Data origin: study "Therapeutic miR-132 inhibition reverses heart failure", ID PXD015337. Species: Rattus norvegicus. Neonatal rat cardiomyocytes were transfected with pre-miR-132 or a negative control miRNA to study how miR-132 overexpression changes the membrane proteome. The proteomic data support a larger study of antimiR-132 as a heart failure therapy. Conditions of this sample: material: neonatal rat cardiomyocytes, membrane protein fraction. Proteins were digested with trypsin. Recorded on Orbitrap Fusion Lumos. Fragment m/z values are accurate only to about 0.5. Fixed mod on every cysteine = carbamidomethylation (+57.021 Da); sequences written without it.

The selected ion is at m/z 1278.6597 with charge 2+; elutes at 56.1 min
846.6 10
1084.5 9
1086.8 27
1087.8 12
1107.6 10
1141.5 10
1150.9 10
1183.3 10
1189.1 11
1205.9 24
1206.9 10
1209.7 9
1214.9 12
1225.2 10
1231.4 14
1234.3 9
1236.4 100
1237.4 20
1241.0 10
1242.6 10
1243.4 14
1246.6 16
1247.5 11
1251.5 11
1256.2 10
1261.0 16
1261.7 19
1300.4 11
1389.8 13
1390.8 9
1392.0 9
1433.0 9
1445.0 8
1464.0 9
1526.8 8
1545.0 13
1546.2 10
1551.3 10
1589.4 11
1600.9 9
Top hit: AKELWQSIHNLEAEKFDLQEK
Conf.: 90%
Chemical formula: C115H178N30O36; Monoisotopic mass: 2555.3020 Da; Matched intensity: 26%; Cleavages seen: 4 of 20; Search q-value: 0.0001; Neutral mass: 2555.305 Da; Stretches of unproven order: A1-I8, N10-L11, A13-K21
Peak labels: y9 = 1107.6, y10 = 1236.4, y12 = 1464.0, y13 = 1600.9, y10 isotope = 1237.4